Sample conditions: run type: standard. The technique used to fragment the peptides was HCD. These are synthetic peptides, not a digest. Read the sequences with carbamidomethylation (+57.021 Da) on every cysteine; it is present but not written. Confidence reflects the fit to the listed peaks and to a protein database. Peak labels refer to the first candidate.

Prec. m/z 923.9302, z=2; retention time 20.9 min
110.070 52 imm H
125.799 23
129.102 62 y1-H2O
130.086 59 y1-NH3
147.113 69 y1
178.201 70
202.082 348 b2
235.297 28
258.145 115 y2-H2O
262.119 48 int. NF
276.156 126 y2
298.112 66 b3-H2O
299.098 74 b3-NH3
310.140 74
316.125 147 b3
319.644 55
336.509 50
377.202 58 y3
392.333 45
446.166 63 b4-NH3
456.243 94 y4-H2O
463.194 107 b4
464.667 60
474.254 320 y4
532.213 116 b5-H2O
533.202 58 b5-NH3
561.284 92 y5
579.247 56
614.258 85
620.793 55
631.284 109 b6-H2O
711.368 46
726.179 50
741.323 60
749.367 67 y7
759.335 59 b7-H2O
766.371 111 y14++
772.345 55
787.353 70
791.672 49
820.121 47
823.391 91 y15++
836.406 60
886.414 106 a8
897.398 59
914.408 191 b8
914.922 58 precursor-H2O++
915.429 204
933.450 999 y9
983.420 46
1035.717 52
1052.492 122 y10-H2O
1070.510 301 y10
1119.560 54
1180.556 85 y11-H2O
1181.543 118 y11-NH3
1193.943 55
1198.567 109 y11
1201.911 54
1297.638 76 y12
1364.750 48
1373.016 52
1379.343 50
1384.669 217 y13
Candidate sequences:
1. NSNFSVQHPSSTSPTEK - 99%
Formula: C77H119N23O30; Precursor mass error: -1.9 ppm; Backbone bonds with an ion: 13 of 16